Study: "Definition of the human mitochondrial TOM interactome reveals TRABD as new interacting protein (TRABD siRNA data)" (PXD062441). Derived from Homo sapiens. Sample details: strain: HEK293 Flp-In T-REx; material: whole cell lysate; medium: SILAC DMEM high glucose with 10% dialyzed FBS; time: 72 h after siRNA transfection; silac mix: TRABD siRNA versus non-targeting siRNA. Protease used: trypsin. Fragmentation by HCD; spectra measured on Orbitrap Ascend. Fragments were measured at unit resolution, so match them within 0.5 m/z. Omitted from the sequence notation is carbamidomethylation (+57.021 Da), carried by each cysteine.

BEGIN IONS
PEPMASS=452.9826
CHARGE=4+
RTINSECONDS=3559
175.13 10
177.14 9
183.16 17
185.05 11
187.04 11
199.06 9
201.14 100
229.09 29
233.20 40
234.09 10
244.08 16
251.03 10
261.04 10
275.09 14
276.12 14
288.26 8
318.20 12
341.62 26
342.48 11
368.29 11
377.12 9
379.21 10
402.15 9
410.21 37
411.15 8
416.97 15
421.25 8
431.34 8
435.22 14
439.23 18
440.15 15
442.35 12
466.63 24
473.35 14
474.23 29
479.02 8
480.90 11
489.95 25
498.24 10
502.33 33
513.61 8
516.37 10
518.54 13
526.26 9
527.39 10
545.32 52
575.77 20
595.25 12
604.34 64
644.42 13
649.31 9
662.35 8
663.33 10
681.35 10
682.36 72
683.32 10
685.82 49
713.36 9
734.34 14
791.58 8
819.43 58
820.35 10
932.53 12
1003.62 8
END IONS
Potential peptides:
- DLLPYGFAIHHAGMTR[Label:13C(6)15N(4)] | near certain
Mods: a heavy SILAC label on R16 | Elemental formula: C76[13C]6H123N19[15N]4O21S | Bond coverage: 12 of 15 | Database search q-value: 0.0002 | Protein: U5 small nuclear ribonucleoprotein 200 kDa helicase (SNRNP200, O75643) | Residues: 776-791 | Observed mass: 1807.901 Da | Residues the ladder does not order: D1-L2, G13-T15
Fragment assignments:
201.14 a2
682.36 y6
604.34 y11^2+
819.43 y7
545.32 y5
685.82 y12^2+
410.21 y7^2+
502.33 y9^2+
229.09 b2
474.23 y4
341.62 y6^2+
466.63 y8^2+
575.77 y10^2+
439.23 b4 or b8^2+
734.34 y13^2+
932.53 y8
185.05 y1
820.35 y7 iso1
683.32 y6 iso1
1003.62 y9
421.25 b4-H2O